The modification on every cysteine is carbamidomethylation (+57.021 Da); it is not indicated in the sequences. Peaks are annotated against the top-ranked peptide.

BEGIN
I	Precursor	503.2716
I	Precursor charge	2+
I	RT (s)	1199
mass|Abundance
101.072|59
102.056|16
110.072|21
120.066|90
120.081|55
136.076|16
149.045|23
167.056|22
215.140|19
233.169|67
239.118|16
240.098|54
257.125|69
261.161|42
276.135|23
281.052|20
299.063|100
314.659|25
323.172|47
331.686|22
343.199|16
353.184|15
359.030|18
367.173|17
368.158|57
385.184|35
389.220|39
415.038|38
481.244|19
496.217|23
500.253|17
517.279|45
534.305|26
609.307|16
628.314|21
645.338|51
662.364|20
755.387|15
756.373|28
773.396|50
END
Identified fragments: {"120.066": "y1+", "261.161": "b2+", "389.220": "b3+", "517.279": "b4+", "645.338": "b5+", "773.396": "b6+", "102.056": "y1-H2O+", "215.140": "y2-H2O+", "343.199": "y3-H2O+", "500.253": "b4-NH3+", "628.314": "b5-NH3+", "755.387": "b6-H2O+", "756.373": "b6-NH3+", "257.125": "internal QQ", "276.135": "internal FQ", "385.184": "internal QQQ", "101.072": "immonium Q", "120.081": "immonium F"}
ID: LFQQQQLT, very strong
Formula: C45H72N12O14
Calculated mass: 1004.5291 Da
Precursor error: -0.4 ppm
Intensity explained: 50%
Cleavages seen: 6 of 7
Neutral mass: 1004.529 Da
Specificity: one end was not made by the enzyme
Residues whose order the peaks leave open: L1-F2

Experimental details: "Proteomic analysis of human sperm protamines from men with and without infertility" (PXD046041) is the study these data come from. Species: Homo sapiens. Experimental condition: material: sperm; extract: acid-extracted protamines, gel bands of protamine 1 and 2. Enzymatic digestion was performed using trypsin. The peptides were measured on Orbitrap Fusion Lumos.